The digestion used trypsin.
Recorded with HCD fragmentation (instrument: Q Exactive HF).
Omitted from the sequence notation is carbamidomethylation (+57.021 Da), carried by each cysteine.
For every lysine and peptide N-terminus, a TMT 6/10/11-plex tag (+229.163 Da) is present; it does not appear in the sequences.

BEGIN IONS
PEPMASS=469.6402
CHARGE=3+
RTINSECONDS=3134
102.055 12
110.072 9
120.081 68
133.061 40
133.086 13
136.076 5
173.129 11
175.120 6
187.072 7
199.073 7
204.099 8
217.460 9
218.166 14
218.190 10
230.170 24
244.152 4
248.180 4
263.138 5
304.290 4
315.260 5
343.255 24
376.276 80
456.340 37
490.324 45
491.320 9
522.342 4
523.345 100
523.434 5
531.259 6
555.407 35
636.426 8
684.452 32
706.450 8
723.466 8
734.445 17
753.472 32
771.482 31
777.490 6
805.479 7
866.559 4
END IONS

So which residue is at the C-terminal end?
K = lysine.

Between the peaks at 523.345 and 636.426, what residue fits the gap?
The spacing of 113.081 matches leucine or isoleucine (L/I), whose residue mass is 113.084.

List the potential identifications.
LLVESLFK
Confidence: confident, 99%
Close rivals: n/a

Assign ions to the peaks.
  523.345 y2
  376.276 y1
  120.081 imm(F)
  456.340 b2
  555.407 b3
  684.452 b4
  753.472 b5-H2O
  771.482 b5
  343.255 b1
  230.170 intact tag
  102.055 imm(E)
  636.426 y3
  723.466 y4
  315.260 a1
  866.559 b6-H2O